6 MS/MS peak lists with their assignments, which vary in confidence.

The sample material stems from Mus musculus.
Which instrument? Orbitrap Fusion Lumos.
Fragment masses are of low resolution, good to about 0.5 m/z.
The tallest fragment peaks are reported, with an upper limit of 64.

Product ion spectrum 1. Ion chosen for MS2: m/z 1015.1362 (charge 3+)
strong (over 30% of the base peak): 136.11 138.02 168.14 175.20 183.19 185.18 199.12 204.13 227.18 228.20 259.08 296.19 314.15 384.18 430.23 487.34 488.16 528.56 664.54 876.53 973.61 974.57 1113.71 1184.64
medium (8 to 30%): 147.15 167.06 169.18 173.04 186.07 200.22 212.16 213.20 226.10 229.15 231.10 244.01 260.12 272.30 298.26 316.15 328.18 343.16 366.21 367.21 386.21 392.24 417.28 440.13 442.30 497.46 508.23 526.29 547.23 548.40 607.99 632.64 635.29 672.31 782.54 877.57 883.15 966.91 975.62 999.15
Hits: no peptide assigned

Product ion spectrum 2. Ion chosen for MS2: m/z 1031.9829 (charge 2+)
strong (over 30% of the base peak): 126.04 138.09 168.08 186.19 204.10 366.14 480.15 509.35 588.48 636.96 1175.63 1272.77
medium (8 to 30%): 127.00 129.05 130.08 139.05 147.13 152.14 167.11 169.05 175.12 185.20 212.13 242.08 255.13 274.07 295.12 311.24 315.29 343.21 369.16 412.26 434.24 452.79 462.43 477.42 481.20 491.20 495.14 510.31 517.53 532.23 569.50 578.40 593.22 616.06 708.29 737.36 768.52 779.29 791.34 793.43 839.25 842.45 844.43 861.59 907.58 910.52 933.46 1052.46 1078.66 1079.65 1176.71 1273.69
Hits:
1) GPSPS[Phospho]SPTPPPAAAPAEQAPR (confidence 45%)
2) GPSPSS[Phospho]PTPPPAAAPAEQAPR (confidence 35%)
3) GPS[Phospho]PSSPTPPPAAAPAEQAPR (confidence 15%)
The peaks do not settle the modification site.
Protein match: Glucocorticoid-induced transcript 1 protein (Glcci1, Q8K3I9)
What each peak is for the first candidate: 175.12 (y1); 242.08 (b3); 255.13 (y2-17); 311.24 (a4); 343.21 (y3); 495.14 (b6-98); 588.48 (y12(2+)); 593.22 (b6); 636.96 (y13(2+)); 768.52 (y7); 791.34 (b8); 910.52 (y9); 1078.66 (y11); 1079.65 (y11 13C); 1175.63 (y12); 1176.71 (y12 13C); 1272.77 (y13); 1273.69 (y13 13C)

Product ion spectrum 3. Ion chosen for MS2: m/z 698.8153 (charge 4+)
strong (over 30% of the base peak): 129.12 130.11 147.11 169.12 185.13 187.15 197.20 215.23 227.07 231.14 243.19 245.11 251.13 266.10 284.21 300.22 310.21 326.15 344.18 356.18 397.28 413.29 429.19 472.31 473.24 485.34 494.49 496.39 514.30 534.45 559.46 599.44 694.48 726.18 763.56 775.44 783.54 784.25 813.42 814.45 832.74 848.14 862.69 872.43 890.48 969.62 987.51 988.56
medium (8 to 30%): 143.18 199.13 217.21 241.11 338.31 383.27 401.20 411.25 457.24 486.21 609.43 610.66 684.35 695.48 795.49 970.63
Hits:
1) LTLEGLEEDEDDDDDKVS[Phospho]PTVLHK (confidence 98%)
Modifications: phosphorylation on S18 | Precursor mass error: -0.1 ppm | Protein match: Glycerophosphocholine phosphodiesterase GPCPD1 (Gpcpd1, Q8C0L9)
What each peak is: 129.12 (y1-18); 147.11 (y1); 187.15 (a2); 197.20 (b2-18); 199.13 (y3(2+)); 215.23 (b2); 284.21 (y2); 300.22 (a3); 397.28 (y3); 457.24 (b4); 496.39 (y4); 514.30 (b5); 609.43 (b6-18); 694.48 (y6); 695.48 (y6 13C); 795.49 (b14(2+)); 832.74 (y14(2+))

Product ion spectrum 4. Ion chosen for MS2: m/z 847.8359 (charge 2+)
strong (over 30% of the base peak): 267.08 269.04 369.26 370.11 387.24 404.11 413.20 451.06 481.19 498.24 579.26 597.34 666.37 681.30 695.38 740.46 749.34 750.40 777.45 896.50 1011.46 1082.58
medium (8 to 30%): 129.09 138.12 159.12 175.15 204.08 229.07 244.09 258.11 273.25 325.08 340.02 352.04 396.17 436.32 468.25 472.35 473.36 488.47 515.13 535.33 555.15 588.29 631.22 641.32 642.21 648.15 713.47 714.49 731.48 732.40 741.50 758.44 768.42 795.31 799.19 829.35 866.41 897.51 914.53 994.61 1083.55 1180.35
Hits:
1) TGNNQADTES[Phospho]PSHEK (confidence 98%)
Modifications: phosphorylation on S10 | Precursor mass error: -0.5 ppm | Protein match: Voltage-dependent L-type calcium channel subunit alpha-1C (Cacna1c, Q01815)
What each peak is: 129.09 (y1-18); 159.12 (b2); 258.11 (y2-18); 273.25 (b3); 369.26 (b4-18); 370.11 (b4-17); 387.24 (b4); 396.17 (y3-17); 413.20 (y3); 515.13 (b5); 555.15 (y9(2+)); 597.34 (y5); 666.37 (y6-98); 795.31 (y7-98); 799.19 (precursor-98(2+)); 896.50 (y8-98); 897.51 (y8-98 13C); 914.53 (b9-17); 994.61 (y8); 1011.46 (y9-98); 1082.58 (y10-98); 1083.55 (y10-98 13C); 1180.35 (y10)

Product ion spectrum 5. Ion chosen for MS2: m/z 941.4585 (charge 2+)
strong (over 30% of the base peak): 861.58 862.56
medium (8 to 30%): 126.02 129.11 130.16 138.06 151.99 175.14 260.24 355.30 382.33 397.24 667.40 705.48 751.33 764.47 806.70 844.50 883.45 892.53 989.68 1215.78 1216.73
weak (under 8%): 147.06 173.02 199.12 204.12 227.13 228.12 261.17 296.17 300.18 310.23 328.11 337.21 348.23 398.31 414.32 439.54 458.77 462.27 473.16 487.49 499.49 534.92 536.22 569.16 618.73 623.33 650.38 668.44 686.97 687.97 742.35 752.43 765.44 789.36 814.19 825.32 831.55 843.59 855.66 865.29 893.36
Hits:
1) ATPTES[Phospho]PEKPPPPAVQR (confidence 85%)
2) ATPT[Phospho]ESPEKPPPPAVQR (confidence 10%)
The peaks do not settle the modification site.
Modifications: phosphorylation on S6 | Precursor mass error: -0.5 ppm | Protein match: Uncharacterized protein C1orf198 homolog (Q8C3W1)
What each peak is for the first candidate: 173.02 (b2); 175.14 (y1); 462.27 (b9-98(2+)); 473.16 (y4); 569.16 (b6-98); 667.40 (y6 or b6); 705.48 (b13(2+)); 764.47 (y7 or b7); 806.70 (y15-98(2+)); 843.59 (y8-18); 844.50 (y8-17); 855.66 (y15(2+)); 861.58 (y8); 862.56 (y8 13C); 892.53 (precursor-98(2+)); 989.68 (y9); 1215.78 (y11)

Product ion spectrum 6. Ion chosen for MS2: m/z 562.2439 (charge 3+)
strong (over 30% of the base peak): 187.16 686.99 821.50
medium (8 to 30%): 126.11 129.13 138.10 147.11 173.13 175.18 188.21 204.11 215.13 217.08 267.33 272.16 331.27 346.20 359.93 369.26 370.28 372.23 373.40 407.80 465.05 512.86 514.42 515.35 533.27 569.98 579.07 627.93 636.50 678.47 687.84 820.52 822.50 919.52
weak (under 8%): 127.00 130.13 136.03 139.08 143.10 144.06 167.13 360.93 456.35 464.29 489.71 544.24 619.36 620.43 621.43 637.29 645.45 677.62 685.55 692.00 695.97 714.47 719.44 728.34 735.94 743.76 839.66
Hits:
1) TLTDEVNS[Phospho]PDSDRR (confidence 99%)
Modifications: phosphorylation on S8 | Precursor mass error: -0.1 ppm | Protein match: SWI/SNF complex subunit SMARCC2 (Smarcc2, Q6PDG5)
What each peak is: 175.18 (y1); 187.16 (a2); 215.13 (b2); 267.33 (y4(2+)); 331.27 (y2); 373.40 (y6(2+)); 407.80 (y7-98(2+)); 465.05 (y8-98(2+)); 533.27 (y4); 579.07 (y10-98(2+)); 620.43 (b11(2+)); 627.93 (y10(2+)); 636.50 (y11-98(2+)); 685.55 (y11(2+)); 686.99 (y12-98(2+)); 728.34 (y6-17); 735.94 (y12(2+))